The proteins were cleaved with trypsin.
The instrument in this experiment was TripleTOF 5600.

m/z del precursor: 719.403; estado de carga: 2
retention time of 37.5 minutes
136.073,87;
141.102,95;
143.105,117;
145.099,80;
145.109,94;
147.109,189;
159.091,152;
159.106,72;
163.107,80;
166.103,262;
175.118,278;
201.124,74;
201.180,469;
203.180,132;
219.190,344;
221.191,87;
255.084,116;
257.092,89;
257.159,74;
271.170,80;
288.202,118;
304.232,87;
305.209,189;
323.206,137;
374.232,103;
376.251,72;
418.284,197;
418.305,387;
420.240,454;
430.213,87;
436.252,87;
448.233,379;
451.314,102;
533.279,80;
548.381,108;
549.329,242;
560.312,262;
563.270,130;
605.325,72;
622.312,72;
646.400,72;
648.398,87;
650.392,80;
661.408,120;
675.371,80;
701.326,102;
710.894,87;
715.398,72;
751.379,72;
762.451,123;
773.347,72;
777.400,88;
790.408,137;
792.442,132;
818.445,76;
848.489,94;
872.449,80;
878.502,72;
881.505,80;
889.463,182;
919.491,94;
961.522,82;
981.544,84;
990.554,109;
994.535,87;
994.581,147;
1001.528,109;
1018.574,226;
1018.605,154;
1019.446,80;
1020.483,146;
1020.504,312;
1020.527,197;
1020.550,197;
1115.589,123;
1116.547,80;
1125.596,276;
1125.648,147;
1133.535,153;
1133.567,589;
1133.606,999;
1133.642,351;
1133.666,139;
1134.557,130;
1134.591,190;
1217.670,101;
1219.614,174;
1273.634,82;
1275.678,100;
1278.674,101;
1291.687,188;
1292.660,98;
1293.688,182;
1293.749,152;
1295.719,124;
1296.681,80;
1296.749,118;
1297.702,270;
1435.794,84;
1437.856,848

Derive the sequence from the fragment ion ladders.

The precursor at m/z 719.403 with charge 2+ has a neutral mass of 1436.791 Da.

With water plus a proton (19.018) as the starting point, the y ladder from the C-terminus reads:
y1 175.118: +156.100 = R
y2 288.202: +113.084 = L/I
y3 448.233: +160.031 = C(+57.02)
y4 563.270: +115.037 = D
y? 889.463: +326.193 = residues not identified by this step
y? 1020.504: +131.041 = M
Delta (MH+ - last y): 417.29 = L/I with the terminal +304.21

The b ions, taken from the N-terminus, build up from a proton (1.007):
b1 418.305: +417.298 = L/I with the terminal +304.21
b2 549.329: +131.024 = M
b3 648.398: +99.069 = V
b4 762.451: +114.053 = N
b6 990.554: +228.103 = a gap, perhaps D + L/I, or E + V, or M + P, or N + N
What is left from the last b ion to MH+ less water: 429.23 = residues not identified by this step

Between the cleavages of b 762.451 and y 563.270, by the precursor mass: 113.09 = L/I

Match: (itraq8)-LMVNLDC(cam)IR, calculated mass 1436.779 Da. Telling L from I takes more than these masses.

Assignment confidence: fairly confident, 90%
Annotation: [(175.12, "y(1) +R"), (288.20, "y(2) +I"), (448.23, "y(3) +C(cam)"), (563.27, "y(4) +D"), (889.46, "y(7) +VNL"), (1020.50, "y(8) +M"), (418.31, "b(1) +(itraq8)-L"), (549.33, "b(2) +M"), (648.40, "b(3) +V"), (762.45, "b(4) +N"), (990.55, "b(6) +LD"), (773.35, "y(6)-NH3"), (1133.57, "b(7)-NH3"), (710.89, "precursor-NH3^2+")]